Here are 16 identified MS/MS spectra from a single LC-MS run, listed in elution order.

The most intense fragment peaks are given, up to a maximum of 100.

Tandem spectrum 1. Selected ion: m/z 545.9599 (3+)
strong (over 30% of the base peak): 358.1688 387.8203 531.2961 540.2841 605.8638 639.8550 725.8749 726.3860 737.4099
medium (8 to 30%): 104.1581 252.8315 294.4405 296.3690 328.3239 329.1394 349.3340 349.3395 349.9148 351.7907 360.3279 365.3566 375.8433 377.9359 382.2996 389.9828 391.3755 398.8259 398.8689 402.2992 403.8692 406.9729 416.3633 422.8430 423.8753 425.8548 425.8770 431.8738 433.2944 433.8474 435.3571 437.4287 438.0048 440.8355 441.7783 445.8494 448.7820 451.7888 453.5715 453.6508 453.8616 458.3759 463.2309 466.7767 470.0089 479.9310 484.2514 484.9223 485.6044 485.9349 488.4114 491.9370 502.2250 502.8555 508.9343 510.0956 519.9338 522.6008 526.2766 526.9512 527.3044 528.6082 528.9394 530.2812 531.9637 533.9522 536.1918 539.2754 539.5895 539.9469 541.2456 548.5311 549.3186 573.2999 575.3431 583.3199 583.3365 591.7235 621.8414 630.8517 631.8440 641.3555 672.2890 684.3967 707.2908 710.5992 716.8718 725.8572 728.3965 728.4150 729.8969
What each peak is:
672.29	y6+
463.23	y8++ +PR
639.86	y11++ +PKK
725.87	y13++ +GD
484.25	y13+++
526.95	y14+++ +K
358.17	b4+
583.32	b6+ +PK
575.34	b11++
630.85	y11-H2O++
716.87	y13-H2O++
539.95	parent-H2O+++
540.28	parent-NH3+++
Best match: GKGDPKKPRGKMSSY
Est. probability: 0.90
Elemental formula: C70H118N22O21S | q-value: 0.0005 | From protein: High mobility group protein B1 (Hmgb1, P63158) | Location: 2-16 | Species: Mus musculus | Observed mass: 1634.858 Da

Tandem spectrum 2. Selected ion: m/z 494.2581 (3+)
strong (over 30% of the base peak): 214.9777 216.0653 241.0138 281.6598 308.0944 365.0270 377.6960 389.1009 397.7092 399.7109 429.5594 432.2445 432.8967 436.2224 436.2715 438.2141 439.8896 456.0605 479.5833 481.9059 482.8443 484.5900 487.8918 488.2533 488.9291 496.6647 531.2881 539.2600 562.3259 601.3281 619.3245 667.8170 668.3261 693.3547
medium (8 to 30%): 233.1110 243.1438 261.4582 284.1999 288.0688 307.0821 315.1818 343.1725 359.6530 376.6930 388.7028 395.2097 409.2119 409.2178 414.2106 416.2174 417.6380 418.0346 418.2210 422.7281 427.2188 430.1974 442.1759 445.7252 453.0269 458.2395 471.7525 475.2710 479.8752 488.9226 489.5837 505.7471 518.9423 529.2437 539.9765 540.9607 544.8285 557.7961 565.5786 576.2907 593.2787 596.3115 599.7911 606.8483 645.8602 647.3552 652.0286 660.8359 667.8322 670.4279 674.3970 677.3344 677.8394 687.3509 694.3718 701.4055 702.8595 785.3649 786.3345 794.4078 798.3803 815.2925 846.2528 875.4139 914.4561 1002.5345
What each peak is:
562.33	y5+
281.66	y5++
693.35	y6+ +M
794.41	y7+ +T
397.71	y7++
687.35	b5+
539.26	b9++
667.83	b11++ +KE
388.70	y7-H2O++
488.25	parent-H2O+++
Best match: SERWKTMSAKEK
Est. probability: 0.90
Elemental formula: C63H105N19O20S | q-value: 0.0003 | Observed mass: 1479.752 Da

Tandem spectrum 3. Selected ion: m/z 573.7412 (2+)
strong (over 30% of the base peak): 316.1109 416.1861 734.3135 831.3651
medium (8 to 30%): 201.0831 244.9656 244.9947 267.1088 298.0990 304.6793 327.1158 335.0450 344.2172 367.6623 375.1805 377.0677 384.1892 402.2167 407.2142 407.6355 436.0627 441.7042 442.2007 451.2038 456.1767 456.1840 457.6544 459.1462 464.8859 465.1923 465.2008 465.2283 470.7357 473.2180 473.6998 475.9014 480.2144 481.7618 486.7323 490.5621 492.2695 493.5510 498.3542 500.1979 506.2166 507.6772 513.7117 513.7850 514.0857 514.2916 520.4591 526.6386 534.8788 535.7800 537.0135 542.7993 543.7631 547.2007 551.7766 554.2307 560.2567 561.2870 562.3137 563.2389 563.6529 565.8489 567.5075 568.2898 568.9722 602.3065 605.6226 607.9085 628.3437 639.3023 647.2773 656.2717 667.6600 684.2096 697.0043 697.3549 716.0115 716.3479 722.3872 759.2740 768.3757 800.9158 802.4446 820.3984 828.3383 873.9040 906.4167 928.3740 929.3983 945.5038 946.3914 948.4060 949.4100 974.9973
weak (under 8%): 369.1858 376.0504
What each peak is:
473.22	y4+
647.28	y6+ +SS
734.31	y7+ +S
367.66	y7++
831.37	y8+ +P
416.19	y8++
946.39	y9+ +D
473.70	y9++
201.08	b2+ +AE
316.11	b3+ +D
500.20	b5+ +PS
384.19	y8-CH4SO++
928.37	y9-H2O+
298.10	b3-H2O+
Best match: AEDPSSSHM(+15.99)GI
Est. probability: 0.98
Elemental formula: C45H71N13O20S | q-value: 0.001 | From protein: Seminal vesicle secretory protein 5 (Svs5, P30933) | Location: 30-40 | Species: Mus musculus | Observed mass: 1145.468 Da

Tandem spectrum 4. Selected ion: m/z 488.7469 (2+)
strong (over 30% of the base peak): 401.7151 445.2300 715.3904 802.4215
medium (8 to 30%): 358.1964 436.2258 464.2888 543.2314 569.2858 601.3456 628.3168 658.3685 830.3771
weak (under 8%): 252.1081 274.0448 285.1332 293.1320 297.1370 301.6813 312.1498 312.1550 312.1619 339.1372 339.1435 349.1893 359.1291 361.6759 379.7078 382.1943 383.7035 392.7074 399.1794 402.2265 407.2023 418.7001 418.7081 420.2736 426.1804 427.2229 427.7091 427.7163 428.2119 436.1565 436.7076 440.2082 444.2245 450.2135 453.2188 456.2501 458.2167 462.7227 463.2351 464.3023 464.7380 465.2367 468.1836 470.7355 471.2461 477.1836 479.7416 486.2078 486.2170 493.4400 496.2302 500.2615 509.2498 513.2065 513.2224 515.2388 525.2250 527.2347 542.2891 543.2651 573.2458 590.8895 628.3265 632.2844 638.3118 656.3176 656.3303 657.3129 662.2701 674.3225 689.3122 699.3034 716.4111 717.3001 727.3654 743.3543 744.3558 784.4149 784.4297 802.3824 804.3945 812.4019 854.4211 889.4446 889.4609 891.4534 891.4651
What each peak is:
464.29	y4+
601.35	y5+ +H
658.37	y6+ +G
715.39	y7+ +G
358.20	y7++
802.42	y8+ +S
401.72	y8++
889.44	y9+ +S
445.23	y9++
513.21	b6+
717.30	b8+ +FG
830.38	b9+ +L
784.41	y8-H2O+
392.71	y8-H2O++
436.23	y9-H2O++
802.38	a9+
479.74	parent-H2O++
252.11	GGH internal
285.13	HF internal
339.14	SGGH internal
399.18	GGHF internal
Best match: SSSGGHFGLK
Est. probability: 0.99
Elemental formula: C42H65N13O14 | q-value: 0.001 | From protein: Seminal vesicle secretory protein 5 (Svs5, P30933) | Location: 90-99 | Species: Mus musculus | Observed mass: 975.479 Da

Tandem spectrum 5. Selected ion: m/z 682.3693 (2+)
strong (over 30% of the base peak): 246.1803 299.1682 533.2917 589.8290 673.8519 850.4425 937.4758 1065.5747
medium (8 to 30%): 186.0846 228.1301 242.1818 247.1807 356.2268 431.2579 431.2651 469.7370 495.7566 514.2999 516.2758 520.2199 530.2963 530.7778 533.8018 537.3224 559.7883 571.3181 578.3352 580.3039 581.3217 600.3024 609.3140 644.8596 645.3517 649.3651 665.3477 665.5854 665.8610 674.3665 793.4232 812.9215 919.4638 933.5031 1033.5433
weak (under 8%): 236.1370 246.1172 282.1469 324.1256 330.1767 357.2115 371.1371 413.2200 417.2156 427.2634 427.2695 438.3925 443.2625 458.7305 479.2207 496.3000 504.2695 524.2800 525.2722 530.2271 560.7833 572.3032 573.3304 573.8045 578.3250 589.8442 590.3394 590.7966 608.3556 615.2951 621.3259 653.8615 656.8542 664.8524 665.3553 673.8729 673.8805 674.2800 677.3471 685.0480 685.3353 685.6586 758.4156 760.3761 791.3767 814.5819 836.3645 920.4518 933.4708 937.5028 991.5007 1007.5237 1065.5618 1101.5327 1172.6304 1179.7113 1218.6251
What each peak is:
246.18	y2+ +VK
431.26	y4+ +GQ
578.33	y5+ +F
649.37	y6+ +A
793.42	y8+ +GS
850.44	y9+ +G
937.48	y10+ +S
1065.57	y11+ +K
533.29	y11++
589.83	y12++ +L
653.86	y13++ +Q
186.08	b2+ +GQ
299.17	b3+ +L
427.26	b4+ +K
514.30	b5+ +S
571.32	b6+ +G
933.47	b10+
495.76	b11++ +G
559.79	b12++ +Q
609.31	b13++ +V
356.23	y3-H2O+
357.21	y3-NH3+
417.22	y9-NH3++
919.46	y10-H2O+
920.45	y10-NH3+
524.28	y11-H2O++
581.32	y12-NH3++
644.86	y13-H2O++
645.35	y13-NH3++
282.15	b3-NH3+
458.73	b10-NH3++
1101.53	b12-NH3+
600.30	b13-H2O++
673.85	parent-NH3++
330.18	KSGG internal
247.18	y2+ isotope
Best match: GQLKSGGSAFGQVK
Est. probability: 0.99
Elemental formula: C59H98N18O19 | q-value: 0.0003 | Observed mass: 1362.724 Da

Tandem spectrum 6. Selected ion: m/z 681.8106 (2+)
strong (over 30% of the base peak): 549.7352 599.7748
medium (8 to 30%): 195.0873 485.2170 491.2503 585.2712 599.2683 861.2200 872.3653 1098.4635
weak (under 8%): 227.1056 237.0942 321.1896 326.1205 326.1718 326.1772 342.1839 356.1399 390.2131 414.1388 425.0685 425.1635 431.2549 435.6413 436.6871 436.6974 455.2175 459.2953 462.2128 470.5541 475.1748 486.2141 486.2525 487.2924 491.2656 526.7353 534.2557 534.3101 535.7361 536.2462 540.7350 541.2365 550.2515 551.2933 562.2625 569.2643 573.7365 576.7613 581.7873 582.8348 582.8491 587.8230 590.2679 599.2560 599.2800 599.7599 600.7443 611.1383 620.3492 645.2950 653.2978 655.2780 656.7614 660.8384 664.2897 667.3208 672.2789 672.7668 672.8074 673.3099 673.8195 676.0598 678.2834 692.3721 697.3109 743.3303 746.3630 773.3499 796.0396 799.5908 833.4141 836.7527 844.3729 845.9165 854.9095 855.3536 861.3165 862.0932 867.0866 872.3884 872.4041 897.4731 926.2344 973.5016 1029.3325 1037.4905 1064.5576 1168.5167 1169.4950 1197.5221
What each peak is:
491.25	y4+
1037.49	y9+
653.30	y11++ +HM
195.09	b2+ +GH
569.26	b5+ +MSR
743.33	b7+ +SS
872.37	b8+ +E
436.69	b8++
485.22	b9++ +P
1098.46	b10+ +E
549.74	b10++
1197.52	b11+ +V
599.27	b11++
540.74	b10-H2O++
590.27	b11-H2O++
844.37	a8+
672.81	parent-H2O++
326.17	PEV internal
356.14	HMS internal
462.21	MSRS internal
541.24	b10-H2O++ isotope
599.77	b11++ isotope
673.31	parent-H2O++ isotope
Best match: GHMSRSSEPEVF
Est. probability: 0.99
Elemental formula: C57H87N17O20S | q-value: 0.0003 | From protein: Seminal vesicle secretory protein 4 (Svs4, P18419) | Location: 45-56 | Species: Mus musculus | Observed mass: 1361.607 Da

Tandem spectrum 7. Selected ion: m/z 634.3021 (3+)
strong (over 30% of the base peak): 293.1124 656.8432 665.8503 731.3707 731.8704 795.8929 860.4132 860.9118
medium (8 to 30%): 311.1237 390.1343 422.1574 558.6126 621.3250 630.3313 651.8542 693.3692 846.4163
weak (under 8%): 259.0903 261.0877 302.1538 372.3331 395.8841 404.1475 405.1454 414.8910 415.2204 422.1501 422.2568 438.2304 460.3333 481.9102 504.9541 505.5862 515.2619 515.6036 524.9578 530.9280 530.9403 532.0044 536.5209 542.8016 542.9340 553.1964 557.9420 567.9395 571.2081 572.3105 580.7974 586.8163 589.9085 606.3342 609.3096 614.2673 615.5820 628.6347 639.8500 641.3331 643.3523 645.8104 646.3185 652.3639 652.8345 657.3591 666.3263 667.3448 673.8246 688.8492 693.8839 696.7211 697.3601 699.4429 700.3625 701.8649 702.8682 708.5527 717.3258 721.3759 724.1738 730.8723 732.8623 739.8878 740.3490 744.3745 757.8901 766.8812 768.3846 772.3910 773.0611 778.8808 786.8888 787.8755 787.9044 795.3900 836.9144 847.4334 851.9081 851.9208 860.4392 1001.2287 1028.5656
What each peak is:
311.12	y2+ +EY
571.21	y4+ +ME
302.15	b3+ +MGI
1028.57	b11+
586.82	b13++ +SG
630.33	b14++ +S
665.85	b15++ +A
731.37	b16++ +M
795.89	b17++ +E
860.41	b18++ +E
293.11	y2-H2O+
422.16	y3-H2O+
553.20	y4-H2O+
621.33	b14-H2O++
656.84	b15-H2O++
786.89	b17-H2O++
851.91	b18-NH3++
390.13	MEE internal
731.87	b16++ isotope
860.91	b18++ isotope
Best match: MGIKIRAGGSGSGSAMEEY
Est. probability: 0.99
Elemental formula: C78H129N23O28S2 | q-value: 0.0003 | From protein: Seminal vesicle secretory protein 5 (Svs5, P30933) | Location: 38-56 | Species: Mus musculus | Observed mass: 1899.884 Da

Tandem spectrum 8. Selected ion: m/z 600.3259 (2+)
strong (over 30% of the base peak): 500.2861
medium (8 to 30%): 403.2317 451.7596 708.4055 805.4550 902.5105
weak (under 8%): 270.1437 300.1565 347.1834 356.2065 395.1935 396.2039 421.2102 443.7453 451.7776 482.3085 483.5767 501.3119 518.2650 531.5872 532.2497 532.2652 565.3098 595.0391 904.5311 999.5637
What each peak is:
482.31	y4+
708.41	y6+ +PE
805.46	y7+ +P
403.23	y7++
902.51	y8+ +P
451.76	y8++
999.56	y9+ +P
500.29	y9++
395.19	b4+
270.14	a3+
421.21	EPPP internal
518.27	PPPPE internal
Best match: AEPPPPEPPRI
Est. probability: 0.99
Elemental formula: C55H86N14O16 | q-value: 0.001 | From protein: CD99 antigen-like protein 2 (Cd99l2, Q8BIF0) | Location: 227-237 | Species: Mus musculus | Observed mass: 1198.637 Da

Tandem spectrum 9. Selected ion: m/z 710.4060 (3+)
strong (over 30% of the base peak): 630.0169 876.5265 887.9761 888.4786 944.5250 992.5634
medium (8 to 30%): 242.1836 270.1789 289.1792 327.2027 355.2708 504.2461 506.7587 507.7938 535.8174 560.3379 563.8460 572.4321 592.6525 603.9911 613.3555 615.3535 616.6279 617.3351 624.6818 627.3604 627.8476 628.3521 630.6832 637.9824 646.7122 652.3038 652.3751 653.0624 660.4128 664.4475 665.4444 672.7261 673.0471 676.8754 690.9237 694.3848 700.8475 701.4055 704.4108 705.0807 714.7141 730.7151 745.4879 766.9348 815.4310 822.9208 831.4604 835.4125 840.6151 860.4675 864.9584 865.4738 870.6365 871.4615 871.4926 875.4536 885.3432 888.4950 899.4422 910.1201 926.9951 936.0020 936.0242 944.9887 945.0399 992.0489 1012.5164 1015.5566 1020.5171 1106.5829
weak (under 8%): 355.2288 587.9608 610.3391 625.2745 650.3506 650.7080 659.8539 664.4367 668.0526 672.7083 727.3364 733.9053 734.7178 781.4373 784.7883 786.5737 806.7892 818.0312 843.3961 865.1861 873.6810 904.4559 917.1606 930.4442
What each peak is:
664.44	y5+
876.53	y7+ +PD
628.35	y10++ +ELH
887.98	y15++
944.53	y16++ +L
630.02	y16+++
672.71	y17+++ +K
242.18	b2+ +LK
355.27	b3+ +L
627.36	b11++
992.05	b17++
936.00	y16-NH3++
927.00	b16-NH3++
704.41	parent-H2O+++
504.25	PDKY internal
888.48	y15++ isotope
Best match: LKLGGKNYELHPDKYILK
Est. probability: 0.90
Elemental formula: C100H161N25O26 | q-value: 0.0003 | Observed mass: 2128.196 Da

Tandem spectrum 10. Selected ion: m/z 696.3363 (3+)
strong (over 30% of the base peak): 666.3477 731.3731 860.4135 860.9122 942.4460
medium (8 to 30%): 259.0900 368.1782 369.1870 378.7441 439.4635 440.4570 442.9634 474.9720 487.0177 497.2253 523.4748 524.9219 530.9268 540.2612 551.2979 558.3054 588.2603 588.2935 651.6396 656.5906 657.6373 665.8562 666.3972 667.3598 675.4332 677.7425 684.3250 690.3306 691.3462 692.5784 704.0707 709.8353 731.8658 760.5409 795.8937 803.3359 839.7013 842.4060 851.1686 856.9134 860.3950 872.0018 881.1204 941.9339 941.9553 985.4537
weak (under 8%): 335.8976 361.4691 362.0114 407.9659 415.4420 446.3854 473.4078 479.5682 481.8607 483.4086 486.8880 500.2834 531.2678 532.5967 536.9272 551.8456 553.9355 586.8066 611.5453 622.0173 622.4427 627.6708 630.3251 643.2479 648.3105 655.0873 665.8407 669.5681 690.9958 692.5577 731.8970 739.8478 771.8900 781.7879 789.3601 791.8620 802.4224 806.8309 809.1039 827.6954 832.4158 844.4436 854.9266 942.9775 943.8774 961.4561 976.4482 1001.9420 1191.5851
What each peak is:
368.18	y3+ +YSV
497.23	y4+ +E
558.31	b12++
586.81	b13++ +G
630.33	b14++ +S
665.84	b15++ +A
731.37	b16++ +M
795.89	b17++ +E
860.41	b18++ +E
941.93	b19++ +Y
985.45	b20++ +S
976.45	b20-H2O++
690.33	parent-H2O+++
860.91	b18++ isotope
Best match: MGIKIRAGGSGSGSAMEEYSV
Est. probability: 0.90
Elemental formula: C86H143N25O31S2 | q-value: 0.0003 | From protein: Seminal vesicle secretory protein 5 (Svs5, P30933) | Location: 38-58 | Species: Mus musculus | Observed mass: 2085.987 Da

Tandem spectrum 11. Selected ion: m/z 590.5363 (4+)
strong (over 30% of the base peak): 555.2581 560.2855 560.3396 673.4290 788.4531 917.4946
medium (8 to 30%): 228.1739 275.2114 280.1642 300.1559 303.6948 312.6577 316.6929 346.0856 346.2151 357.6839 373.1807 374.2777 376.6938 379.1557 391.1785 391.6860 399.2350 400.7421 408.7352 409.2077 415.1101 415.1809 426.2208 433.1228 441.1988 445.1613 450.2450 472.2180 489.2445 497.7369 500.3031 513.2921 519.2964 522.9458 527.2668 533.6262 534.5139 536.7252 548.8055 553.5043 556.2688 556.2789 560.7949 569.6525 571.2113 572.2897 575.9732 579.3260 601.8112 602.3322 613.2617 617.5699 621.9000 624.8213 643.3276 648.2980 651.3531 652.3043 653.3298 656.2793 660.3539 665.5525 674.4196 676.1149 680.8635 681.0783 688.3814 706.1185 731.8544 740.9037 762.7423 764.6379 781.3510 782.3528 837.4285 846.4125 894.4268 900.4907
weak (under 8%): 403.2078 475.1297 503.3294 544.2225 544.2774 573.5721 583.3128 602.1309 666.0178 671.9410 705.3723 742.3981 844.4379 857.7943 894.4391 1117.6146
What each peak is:
275.21	y2+ +KK
374.28	y3+ +V
560.34	y5+ +GE
673.43	y6+ +L
788.45	y7+ +D
917.49	y8+ +E
1117.61	y10+ +SI
731.85	y13++ +DDD
894.43	y16++ +PEV
572.29	b4+
450.25	y8-H2O++
555.26	b4-NH3+
652.30	b5-NH3+
781.35	b6-NH3+
391.18	b6-NH3++
497.74	b8-H2O++
613.26	b10-NH3++
656.28	b11-H2O++
300.16	LGE internal
415.18	EDLG internal
433.12	DDDS internal
441.20	PEVD internal
445.16	VDDD internal
Best match: QEKWPEVDDDSIEDLGEVKK
Est. probability: 0.90
Elemental formula: C102H159N25O39 | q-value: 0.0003 | From protein: Density-regulated protein (Denr, Q9CQJ6) | Location: 179-198 | Species: Mus musculus | Observed mass: 2358.116 Da

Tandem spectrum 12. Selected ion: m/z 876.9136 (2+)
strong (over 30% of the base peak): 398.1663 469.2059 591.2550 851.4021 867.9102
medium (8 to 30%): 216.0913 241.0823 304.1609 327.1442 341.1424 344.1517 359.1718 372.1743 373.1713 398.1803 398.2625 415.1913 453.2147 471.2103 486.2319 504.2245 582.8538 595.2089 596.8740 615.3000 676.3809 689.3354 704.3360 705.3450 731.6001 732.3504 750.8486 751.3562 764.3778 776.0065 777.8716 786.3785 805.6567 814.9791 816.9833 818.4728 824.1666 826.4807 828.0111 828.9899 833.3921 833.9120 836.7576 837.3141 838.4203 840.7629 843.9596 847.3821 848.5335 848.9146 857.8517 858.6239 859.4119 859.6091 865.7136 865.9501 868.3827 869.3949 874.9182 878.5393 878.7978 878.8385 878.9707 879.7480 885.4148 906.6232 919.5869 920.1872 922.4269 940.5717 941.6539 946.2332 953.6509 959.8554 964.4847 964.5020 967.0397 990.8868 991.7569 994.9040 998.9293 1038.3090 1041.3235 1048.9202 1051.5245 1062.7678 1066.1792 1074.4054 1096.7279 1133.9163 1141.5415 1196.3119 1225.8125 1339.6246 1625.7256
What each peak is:
504.22	y4+
591.26	y5+ +S
704.34	y6+ +I
851.40	y7+ +F
964.48	y8+ +L
1051.52	y9+ +S
705.35	y13++
344.15	b4+
415.19	b5+ +A
486.23	b6+ +A
750.85	b15++
786.38	b16++ +A
833.39	y7-H2O+
732.35	y14-NH3++
398.17	b5-NH3+
469.21	b6-NH3+
777.87	b16-NH3++
867.91	parent-H2O++
868.38	parent-NH3++
751.36	b15++ isotope
Best match: QSGAAASESLFISNHAY
Est. probability: 0.99
Elemental formula: C76H113N21O27 | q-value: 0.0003 | From protein: Fructose-bisphosphate aldolase A (Aldoa, P05064) | Location: 348-364 | Species: Mus musculus | Observed mass: 1751.813 Da

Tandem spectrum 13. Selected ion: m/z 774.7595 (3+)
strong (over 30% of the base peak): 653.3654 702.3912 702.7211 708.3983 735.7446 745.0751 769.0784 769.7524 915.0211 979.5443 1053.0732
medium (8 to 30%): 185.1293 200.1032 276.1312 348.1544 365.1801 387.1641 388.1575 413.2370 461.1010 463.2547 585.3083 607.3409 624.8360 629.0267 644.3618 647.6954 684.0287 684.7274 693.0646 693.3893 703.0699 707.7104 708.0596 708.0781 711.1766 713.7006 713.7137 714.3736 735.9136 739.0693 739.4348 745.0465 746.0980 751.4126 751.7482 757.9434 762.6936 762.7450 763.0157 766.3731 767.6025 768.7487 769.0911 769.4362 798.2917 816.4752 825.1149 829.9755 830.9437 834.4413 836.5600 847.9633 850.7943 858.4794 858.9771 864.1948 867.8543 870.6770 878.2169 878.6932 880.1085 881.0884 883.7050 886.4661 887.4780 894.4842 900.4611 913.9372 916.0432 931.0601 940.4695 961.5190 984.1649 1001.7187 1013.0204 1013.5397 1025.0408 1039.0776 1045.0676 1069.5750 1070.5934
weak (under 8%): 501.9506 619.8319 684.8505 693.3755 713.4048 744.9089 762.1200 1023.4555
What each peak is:
365.18	y3+ +FQA
834.44	y8+
1013.02	y20++
1069.58	y21++ +L
185.13	b2+ +AL
413.24	b4+ +LD
463.25	b9++
744.91	b15++
829.98	b17++ +GL
858.48	b18++ +G
915.02	b19++ +L
979.54	b20++ +E
1053.07	b21++ +F
200.10	y2-H2O+
348.15	y3-NH3+
735.91	b15-H2O++
768.75	parent-H2O+++
769.08	parent-NH3+++
858.98	b18++ isotope
Best match: ALLDGKNVNAGGHKLGLGLEFQA
Est. probability: 0.90
Elemental formula: C103H168N30O31 | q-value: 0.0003 | From protein: Non-selective voltage-gated ion channel VDAC1 (Vdac1, Q60932) | Location: 274-296 | Species: Mus musculus | Observed mass: 2321.257 Da

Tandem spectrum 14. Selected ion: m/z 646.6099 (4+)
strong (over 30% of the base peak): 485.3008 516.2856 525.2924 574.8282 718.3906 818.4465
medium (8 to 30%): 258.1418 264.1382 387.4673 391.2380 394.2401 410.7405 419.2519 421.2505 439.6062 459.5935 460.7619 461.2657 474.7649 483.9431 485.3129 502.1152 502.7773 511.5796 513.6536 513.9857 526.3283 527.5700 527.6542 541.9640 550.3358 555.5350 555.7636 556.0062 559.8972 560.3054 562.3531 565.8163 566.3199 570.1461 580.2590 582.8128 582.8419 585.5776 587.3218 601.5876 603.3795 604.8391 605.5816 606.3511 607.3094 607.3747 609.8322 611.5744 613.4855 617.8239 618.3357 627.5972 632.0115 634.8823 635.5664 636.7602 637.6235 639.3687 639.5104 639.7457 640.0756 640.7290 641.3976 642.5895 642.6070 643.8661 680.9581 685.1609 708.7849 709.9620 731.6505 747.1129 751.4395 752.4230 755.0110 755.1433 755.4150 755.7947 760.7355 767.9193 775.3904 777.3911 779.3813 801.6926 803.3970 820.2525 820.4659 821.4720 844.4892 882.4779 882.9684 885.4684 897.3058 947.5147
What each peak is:
391.24	y3+ +KLM
582.81	y9++
718.39	y12++ +SAL
767.92	y13++ +V
818.45	y14++ +T
882.48	y15++ +Q
820.47	b8+
410.74	b8++
474.76	b9++ +Q
525.29	b10++ +T
574.83	b11++ +V
618.34	b12++ +S
947.51	y16-NH3++
516.29	b10-H2O++
565.82	b11-H2O++
566.32	b11-NH3++
609.83	b12-NH3++
Best match: GKKKGSSFQTVSALFRENLNKLM
Est. probability: 0.90
Elemental formula: C114H191N33O33S | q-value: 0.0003 | From protein: Myosin-4 (Myh4, Q5SX39) | Location: 641-663 | Species: Mus musculus | Observed mass: 2582.410 Da

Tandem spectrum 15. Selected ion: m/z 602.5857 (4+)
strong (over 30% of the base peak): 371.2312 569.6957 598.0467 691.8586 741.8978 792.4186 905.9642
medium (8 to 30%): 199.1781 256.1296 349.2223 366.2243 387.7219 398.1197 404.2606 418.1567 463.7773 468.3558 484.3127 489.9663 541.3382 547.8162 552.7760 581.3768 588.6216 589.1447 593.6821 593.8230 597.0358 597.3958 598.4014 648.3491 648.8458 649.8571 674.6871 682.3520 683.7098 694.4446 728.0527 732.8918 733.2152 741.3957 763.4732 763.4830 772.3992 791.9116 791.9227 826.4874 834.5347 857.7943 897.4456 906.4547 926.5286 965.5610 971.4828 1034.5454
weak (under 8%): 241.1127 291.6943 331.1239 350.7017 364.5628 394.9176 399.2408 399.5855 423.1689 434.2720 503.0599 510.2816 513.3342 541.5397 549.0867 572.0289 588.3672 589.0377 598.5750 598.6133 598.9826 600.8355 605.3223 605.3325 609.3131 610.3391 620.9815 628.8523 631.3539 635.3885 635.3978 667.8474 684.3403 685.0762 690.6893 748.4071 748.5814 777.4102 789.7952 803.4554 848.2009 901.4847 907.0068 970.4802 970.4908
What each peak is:
635.39	y5+
763.48	y6+ +K
834.53	y7+ +A
965.56	y8+ +M
648.35	y11++ +SDQ
691.86	y12++ +S
741.40	y13++ +V
791.91	y14++ +T
905.96	y16++ +PM
970.48	y17++ +E
1034.55	y18++ +K
468.36	b4+
597.40	b5+ +E
694.44	b6+ +P
926.53	b8+ +MT
463.78	b8++
732.89	y13-NH3++
897.45	y16-NH3++
547.82	b10-H2O++
648.85	b12-H2O++
199.18	a2+
331.12	SDQ internal
371.23	LKE internal
418.16	SSDQ internal
484.31	LLKE internal
741.90	y13++ isotope
792.42	y14++ isotope
Best match: LLLKEPMTVSSDQMAKLRSLF
Est. probability: 0.99
Elemental formula: C107H183N27O31S2 | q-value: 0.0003 | From protein: Carbonic anhydrase 3 (Ca3, P16015) | Location: 209-229 | Species: Mus musculus | Observed mass: 2406.314 Da

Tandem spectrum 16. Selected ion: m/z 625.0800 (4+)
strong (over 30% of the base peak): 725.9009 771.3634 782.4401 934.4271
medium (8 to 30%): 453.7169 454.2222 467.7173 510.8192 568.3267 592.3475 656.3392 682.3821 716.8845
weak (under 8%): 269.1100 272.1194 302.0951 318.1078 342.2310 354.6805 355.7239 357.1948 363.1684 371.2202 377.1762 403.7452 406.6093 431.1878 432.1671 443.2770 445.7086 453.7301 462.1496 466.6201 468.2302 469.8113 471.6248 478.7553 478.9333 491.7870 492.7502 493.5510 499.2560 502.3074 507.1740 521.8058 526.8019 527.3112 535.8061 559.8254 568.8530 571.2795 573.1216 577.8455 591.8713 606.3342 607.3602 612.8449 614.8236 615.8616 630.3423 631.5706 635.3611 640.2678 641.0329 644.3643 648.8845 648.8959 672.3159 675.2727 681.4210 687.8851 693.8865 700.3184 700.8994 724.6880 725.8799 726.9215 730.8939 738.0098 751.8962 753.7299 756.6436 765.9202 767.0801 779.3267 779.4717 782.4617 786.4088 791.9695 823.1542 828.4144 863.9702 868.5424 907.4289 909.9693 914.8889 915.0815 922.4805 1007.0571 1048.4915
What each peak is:
269.11	y2+ +SY
779.47	y6+
510.82	y8++ +QL
568.33	y9++ +D
682.38	y11++ +DL
725.90	y12++ +S
782.44	y13++ +I
863.97	y14++ +Y
357.19	b3+ +AER
656.34	b6+ +IGE
771.36	b7+ +D
934.43	b8+ +Y
467.72	b8++
502.31	y8-NH3++
615.86	y10-H2O++
716.88	y12-H2O++
377.18	b7-H2O++
Best match: AERIGEDYISDLDQLRKLLSY
Est. probability: 0.99
Elemental formula: C110H177N29O37 | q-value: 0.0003 | From protein: Glycogen phosphorylase, muscle form (Pygm, Q9WUB3) | Location: 505-525 | Species: Mus musculus | Observed mass: 2496.291 Da

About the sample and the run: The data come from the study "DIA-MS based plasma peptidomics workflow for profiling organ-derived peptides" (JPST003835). The sample was taken from Mus musculus. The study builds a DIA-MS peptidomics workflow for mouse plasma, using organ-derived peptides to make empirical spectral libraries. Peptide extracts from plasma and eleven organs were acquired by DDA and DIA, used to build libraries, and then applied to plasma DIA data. Experimental condition: material: muscle; extract: endogenous peptide extract. The spectra come from peptides that were not subjected to protease digestion. The spectra were recorded on timsTOF HT.